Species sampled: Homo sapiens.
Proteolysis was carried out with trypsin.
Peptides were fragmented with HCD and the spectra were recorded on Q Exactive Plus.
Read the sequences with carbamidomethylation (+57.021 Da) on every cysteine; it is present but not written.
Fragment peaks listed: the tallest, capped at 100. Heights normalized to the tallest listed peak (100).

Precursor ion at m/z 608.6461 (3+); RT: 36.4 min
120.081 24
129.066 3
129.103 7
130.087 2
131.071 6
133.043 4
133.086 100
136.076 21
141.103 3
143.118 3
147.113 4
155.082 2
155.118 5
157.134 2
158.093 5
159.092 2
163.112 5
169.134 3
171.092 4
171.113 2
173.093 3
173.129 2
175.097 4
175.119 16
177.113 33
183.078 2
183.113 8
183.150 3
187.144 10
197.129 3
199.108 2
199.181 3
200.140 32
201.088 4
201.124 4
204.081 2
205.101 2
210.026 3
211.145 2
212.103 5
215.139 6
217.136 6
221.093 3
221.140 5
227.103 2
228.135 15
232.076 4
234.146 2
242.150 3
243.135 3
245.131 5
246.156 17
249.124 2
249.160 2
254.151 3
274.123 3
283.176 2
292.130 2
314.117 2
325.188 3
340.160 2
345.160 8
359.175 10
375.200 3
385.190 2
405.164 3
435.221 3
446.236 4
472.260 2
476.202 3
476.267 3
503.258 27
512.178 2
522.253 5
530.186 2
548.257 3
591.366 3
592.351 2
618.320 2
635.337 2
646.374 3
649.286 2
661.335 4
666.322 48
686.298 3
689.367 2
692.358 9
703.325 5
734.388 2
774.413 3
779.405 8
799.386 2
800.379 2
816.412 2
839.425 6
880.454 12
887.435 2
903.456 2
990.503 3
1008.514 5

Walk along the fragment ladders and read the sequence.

With a charge of 3+, the precursor at m/z 608.6461 amounts to 1822.916 Da as a neutral molecule.

The y ladder begins at 19.018 (water plus a proton) and is read from the C-terminus:
y1 175.119: +156.101 = R
y2 246.156: +71.037 = A
y3 375.200: +129.044 = E
y4 446.236: +71.036 = A
y5 503.258: +57.022 = G
y6 666.322: +163.064 = Y
y7 779.405: +113.083 = L/I
y8 880.454: +101.049 = T
y9 1008.514: +128.060 = Q
Subtract the last y ion from the whole peptide (MH+): 815.41 = a gap of unknown composition

The b ions, taken from the N-terminus, build up from a proton (1.007):
b2 228.135: +227.128 = tentatively A + R, or L/I + N, or Q + V, order unknown
b3 359.175: +131.040 = M
b4 472.260: +113.085 = L/I
b6 703.325: +231.065 = tentatively A + C(+57.02), order unknown
b7 816.412: +113.087 = L/I

Together the steps give <227.128>ML<231.065>LQTLYGAEAR, with each open stretch written as its mass. Mass does not tell L from I, so L stands for either.

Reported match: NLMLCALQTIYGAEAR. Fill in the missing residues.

- NL: calculated 227.127, observed 227.128
- C[Carbamidomethyl]A: calculated 231.068, observed 231.065
The whole peptide comes to 1822.907 Da, against 1822.916 measured.

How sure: 0.99
Labelled peaks: 133.043 imm(C(cam)), 136.076 imm(Y), 158.093 y_1-NH3, 175.119 y_1, 200.140 a_2, 228.135 b_2, 246.156 y_2, 292.130 int(YGA), 345.160 int(LCA), 359.175 b_3, 375.200 y_3, 405.164 int(MLC), 446.236 y_4, 472.260 b_4, 476.202 int(MLCA), 503.258 y_5, 666.322 y_6, 686.298 b_6-NH3, 703.325 b_6, 779.405 y_7, 799.386 b_7-NH3, 816.412 b_7, 880.454 y_8, 990.503 y_9-H2O, 1008.514 y_9